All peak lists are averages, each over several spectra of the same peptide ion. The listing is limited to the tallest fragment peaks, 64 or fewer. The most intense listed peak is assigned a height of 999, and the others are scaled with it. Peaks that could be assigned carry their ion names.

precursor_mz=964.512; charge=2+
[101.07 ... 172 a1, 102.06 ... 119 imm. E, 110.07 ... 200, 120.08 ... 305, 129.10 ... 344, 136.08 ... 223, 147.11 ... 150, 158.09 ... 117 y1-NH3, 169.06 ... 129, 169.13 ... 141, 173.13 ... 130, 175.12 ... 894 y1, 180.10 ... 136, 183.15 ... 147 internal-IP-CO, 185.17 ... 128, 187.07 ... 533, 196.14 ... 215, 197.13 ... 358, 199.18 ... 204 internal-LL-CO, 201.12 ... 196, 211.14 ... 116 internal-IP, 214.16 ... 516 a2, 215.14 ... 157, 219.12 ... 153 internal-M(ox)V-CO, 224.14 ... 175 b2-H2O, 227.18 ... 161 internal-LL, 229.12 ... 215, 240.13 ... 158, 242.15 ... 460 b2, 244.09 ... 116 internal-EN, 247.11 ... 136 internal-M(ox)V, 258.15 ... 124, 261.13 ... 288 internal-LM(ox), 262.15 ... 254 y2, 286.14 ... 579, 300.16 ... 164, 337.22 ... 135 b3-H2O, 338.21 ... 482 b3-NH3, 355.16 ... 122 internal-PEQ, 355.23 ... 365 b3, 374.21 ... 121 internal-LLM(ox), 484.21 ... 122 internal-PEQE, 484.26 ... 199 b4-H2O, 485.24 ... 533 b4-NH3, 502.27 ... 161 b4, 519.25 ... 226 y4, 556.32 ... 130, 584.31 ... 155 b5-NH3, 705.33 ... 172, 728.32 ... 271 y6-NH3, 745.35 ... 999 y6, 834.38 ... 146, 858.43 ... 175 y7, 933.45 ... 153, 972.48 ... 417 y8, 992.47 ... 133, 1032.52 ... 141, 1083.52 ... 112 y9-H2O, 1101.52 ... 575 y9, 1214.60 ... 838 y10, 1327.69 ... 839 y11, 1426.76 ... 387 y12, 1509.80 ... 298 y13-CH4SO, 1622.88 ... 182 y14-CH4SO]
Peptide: QLLM(ox)VLLENIPEQESR
Confidence: very strong
Mods: oxidation on M4 | Calculated mass: 1927.0085 Da | Matched intensity: 68% | Source protein: Protein phosphatase CheZ (cheZ, P0A9H9) | Species: Escherichia coli

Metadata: Species: Escherichia coli. The technique used to fragment the peptides was HCD.